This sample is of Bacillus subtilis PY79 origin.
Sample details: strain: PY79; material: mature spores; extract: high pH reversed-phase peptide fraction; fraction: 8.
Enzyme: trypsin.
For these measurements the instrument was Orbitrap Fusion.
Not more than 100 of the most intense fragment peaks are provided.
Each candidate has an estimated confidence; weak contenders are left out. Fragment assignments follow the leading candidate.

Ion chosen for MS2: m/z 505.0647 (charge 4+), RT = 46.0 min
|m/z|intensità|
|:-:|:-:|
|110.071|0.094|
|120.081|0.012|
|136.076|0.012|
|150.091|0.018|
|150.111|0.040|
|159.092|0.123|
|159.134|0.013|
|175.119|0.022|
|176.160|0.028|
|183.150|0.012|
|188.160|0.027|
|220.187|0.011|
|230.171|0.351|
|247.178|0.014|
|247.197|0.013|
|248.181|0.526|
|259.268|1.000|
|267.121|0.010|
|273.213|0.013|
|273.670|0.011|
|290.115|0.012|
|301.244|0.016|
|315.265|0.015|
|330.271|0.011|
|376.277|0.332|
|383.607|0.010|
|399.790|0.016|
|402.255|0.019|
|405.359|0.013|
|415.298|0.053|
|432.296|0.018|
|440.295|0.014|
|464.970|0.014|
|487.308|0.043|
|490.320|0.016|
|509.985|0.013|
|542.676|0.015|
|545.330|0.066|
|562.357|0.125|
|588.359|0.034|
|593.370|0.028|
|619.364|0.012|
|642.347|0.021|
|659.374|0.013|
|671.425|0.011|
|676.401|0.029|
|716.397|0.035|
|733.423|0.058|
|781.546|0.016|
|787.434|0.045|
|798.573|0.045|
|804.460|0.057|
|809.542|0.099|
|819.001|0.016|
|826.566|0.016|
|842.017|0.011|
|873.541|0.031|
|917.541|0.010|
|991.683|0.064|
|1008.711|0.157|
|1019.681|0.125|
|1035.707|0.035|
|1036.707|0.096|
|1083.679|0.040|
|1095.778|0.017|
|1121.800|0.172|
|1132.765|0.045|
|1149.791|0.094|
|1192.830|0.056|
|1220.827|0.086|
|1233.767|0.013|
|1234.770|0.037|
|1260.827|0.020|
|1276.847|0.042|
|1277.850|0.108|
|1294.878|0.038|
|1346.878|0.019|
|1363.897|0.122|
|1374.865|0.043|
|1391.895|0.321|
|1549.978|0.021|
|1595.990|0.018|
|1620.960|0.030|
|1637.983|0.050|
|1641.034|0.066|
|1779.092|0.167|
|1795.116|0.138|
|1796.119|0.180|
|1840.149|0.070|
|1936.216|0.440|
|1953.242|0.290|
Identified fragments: imm(W) at 159.092; whole tag at 230.171; y1 at 376.277; y2-NH3 at 545.330; y2 at 562.357; y3-NH3 at 659.374; b8(2+) at 671.425; y3 at 676.401; y4-NH3 at 716.397; y4 at 733.423; y5-NH3 at 787.434; y5 at 804.460; b3-CH4SO at 826.566; b3-NH3 at 873.541; y6 at 917.541; b5-CH4SO at 1036.707; b5-NH3 at 1083.679; b6-CH4SO at 1149.791; b7-CH4SO at 1220.827; b8-CH4SO at 1277.850; b9-CH4SO at 1391.895; y10 at 1641.034
Shortlist:
  (tmt)-M(ox)RK(tmt)PIIAGNWK(tmt) [90%]
Modifications: a TMT 6/10/11-plex tag on the N-terminus, oxidation on M1, a TMT 6/10/11-plex tag on K3 and a TMT 6/10/11-plex tag on K11
Calculated mass: 2016.2275 Da
Mass error: +1.1 ppm
Matched intensity: 30%
Bond coverage: 7 of 10
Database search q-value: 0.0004
Protein: Triosephosphate isomerase (tpiA, P27876)
Protein's organism: Bacillus subtilis
Residues the ladder does not order: R2-I5